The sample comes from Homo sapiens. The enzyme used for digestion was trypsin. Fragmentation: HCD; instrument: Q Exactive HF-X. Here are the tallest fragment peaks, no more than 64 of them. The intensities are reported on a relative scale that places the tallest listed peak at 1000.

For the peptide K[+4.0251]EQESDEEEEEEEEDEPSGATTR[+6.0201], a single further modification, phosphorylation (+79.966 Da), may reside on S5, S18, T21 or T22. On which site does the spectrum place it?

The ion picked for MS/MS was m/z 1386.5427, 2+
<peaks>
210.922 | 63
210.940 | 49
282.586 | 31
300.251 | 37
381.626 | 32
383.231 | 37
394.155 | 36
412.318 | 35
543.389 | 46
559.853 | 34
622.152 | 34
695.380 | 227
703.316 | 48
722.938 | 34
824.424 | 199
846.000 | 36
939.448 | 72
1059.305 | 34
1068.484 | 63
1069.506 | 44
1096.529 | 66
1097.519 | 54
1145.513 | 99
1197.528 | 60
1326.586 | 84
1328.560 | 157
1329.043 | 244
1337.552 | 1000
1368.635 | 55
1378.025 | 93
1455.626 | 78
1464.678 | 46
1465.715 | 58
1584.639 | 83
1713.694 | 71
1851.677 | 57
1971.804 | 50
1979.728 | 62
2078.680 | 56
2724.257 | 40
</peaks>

Ion evidence (y7 at 695.380, y8 at 824.424 and y12 at 1326.586) fits S5, not S18. The fragment evidence, y7 at 695.380, y8 at 824.424 and y12 at 1326.586, agrees with S5 but not with T21. y7 at 695.380, y8 at 824.424 and y12 at 1326.586 can be explained by S5 but not by T22. The residue carrying it is S5: K[+4.0251]EQES[+79.9663]DEEEEEEEEDEPSGATTR[+6.0201].

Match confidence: near certain, 99%
Annotation: 1337.552 [parent-H3PO4^2] | 695.380 [y7] | 824.424 [y8] | 1378.025 [parent-NH3^2] | 1326.586 [y12] | 1584.639 [y14] | 1455.626 [y13] | 939.448 [y9] | 1713.694 [y15] | 1068.484 [y10] | 1979.728 [b16-H3PO4] | 1197.528 [y11] | 1971.804 [y17] | 703.316 [b6-H3PO4] | 383.231 [y3]